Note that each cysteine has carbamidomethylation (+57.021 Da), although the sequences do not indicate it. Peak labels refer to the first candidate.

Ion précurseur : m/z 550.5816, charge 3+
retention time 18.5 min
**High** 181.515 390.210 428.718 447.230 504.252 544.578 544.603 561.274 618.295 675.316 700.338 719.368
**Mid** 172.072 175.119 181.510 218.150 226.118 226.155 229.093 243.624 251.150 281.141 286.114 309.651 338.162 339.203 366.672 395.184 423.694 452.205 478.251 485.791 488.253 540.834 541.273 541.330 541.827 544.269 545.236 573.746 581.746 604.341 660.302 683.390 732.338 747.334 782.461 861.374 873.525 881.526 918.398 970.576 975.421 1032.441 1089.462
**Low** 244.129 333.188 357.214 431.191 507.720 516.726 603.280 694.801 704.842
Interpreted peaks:
y6 504.252
y7 561.274
y5 447.230
y8 618.295
y9 675.316
precursor-18^3 544.578
y4 390.210
y10 732.338
int GGGG 229.093
y11^2 395.184
b4 488.253
y13^2 452.205
y6-18^2 243.624
y9^2 338.162
y8^2 309.651
b12 1032.441
y7^2 281.141
y10^2 366.672
b2-18 226.118
b13^2 545.236
b13 1089.462
b9 861.374
y1 175.119
b7 747.334
y12^2 423.694
b14^2 573.746
int GGG 172.072
b10 918.398
b6 660.302
b11 975.421
y16^2 581.746
b3-18 339.203
b12^2 516.726
b2 244.129
b9^2 431.191
y3 333.188
b12-18^2 507.720
y18-18^2 694.801
b5 603.280
b3 357.214
Sequence: DKLMDGSGGGGGGGGGGTGR
P(correct): 0.99
PTMs: none
Molecular formula: C62H104N24O27S
Precursor error: +0.4 ppm
Explained intensity: 65%
Cleavages seen: 17 of 19
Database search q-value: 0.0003
From protein: Uncharacterized protein (CHLRE_03g161550v5, A8IFZ1)
Observed mass: 1648.723 Da

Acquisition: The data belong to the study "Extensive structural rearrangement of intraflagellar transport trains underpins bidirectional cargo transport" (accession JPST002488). Taxon: Chlamydomonas reinhardtii. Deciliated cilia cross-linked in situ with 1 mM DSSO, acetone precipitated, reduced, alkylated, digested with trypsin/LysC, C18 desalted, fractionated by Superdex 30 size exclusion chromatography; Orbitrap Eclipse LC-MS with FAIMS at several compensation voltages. Recorded for this sample: strain: CC-4422 (dhc1b-3, mt+); genotype: dhc1b-3 temperature-sensitive dynein-2 heavy chain mutant; material: cilia; treatment: 34 °C for 10 hours, in situ DSSO cross-linking; medium: Tris-acetate-phosphate (TAP); extract: DSSO cross-linked peptides, size exclusion chromatography fraction; fraction: SEC B12. Proteins were subjected to digestion with trypsin. Note that the instrument was Orbitrap Eclipse.